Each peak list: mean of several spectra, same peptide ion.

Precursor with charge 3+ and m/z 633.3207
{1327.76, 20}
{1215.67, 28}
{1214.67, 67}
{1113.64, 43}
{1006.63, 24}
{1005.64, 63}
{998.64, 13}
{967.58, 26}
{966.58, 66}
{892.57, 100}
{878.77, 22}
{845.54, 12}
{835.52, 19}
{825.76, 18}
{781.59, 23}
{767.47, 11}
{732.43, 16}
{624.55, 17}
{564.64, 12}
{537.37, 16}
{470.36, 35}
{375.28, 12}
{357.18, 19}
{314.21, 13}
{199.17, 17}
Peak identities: 781.59 [y6]; 966.58 [y8 +GQ]; 1113.64 [y9 +F]; 1214.67 [y10 +T]; 1327.76 [y11 +I]; 878.77 [y15++]; 357.18 [b4]; 314.21 [y3-NH3]; 892.57 [y7-NH3]; 767.47 [b8-H2O]; 470.36 [y4-NH3 or y12-H2O+++]; 967.58 [y8 13C]; 1215.67 [y10 13C]
Peptide call: AADVDVITFGQYMRPSK
Conf.: 90%
Also possible: -
Chemical formula: C84H132N22O26S
Bonds covered: 7 of 16
Protein match: Lipoyl synthase, mitochondrial (LIP1, B8A031)
Position in protein: 303-319
Organism: Zea mays
Order not shown by the fragments: D3-V4, D5-V6, G10-Q11, Y12-K17

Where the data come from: The sample material stems from Zea mays. For these spectra the fragmentation method was HCD. Expect fragment mass errors of up to 0.5 m/z.